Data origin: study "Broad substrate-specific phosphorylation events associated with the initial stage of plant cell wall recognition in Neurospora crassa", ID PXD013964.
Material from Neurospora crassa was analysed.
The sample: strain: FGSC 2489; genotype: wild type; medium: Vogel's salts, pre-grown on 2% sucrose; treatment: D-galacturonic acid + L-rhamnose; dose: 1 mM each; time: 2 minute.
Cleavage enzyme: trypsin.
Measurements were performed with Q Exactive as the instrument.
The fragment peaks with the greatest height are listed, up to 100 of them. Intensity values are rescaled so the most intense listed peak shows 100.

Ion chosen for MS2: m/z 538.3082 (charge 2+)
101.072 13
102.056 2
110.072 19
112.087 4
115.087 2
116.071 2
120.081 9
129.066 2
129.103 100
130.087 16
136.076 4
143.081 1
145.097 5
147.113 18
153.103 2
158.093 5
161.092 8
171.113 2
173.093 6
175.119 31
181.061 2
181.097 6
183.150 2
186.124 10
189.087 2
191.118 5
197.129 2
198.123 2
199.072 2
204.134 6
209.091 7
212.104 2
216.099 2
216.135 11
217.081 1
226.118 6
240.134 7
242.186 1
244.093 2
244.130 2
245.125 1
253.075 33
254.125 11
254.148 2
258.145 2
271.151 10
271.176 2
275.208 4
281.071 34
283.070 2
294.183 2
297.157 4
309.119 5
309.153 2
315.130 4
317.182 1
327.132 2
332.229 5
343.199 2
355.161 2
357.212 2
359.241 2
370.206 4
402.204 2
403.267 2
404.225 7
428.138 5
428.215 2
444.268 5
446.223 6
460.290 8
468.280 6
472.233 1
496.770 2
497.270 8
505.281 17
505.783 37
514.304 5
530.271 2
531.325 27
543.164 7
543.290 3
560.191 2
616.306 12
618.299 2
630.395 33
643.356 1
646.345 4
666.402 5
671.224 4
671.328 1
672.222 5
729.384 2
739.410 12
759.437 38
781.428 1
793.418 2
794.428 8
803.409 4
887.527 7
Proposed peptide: TSKEVATAIR 99%
PTMs: none
Molecular formula: C45H82N14O16
Precursor error: -1.4 ppm
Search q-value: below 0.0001
Protein: Small ribosomal subunit protein uS5 (NCU06047, Q7S503)
Location: 127-136
Species: Neurospora crassa
Observed mass: 1074.602 Da
Peak assignments: y_7 (759.437), y_6 (630.395), y_1 (175.119), y_5 (531.325), a_2 (161.092), y_4 (460.290), y_8 (887.527), int(ATA-18) (226.118), b_4 (446.223), y_1-17 (158.093), y_8(2+) (444.268), y_5-17 (514.304), imm. R-17 (112.087), b_2 (189.087), y_2-17 (271.176), b_4-18 (428.215), y_3 (359.241), imm. E (102.056), int(VATA) (343.199), int(ATA) (244.130), int(KEV) (357.212), b_3 (317.182)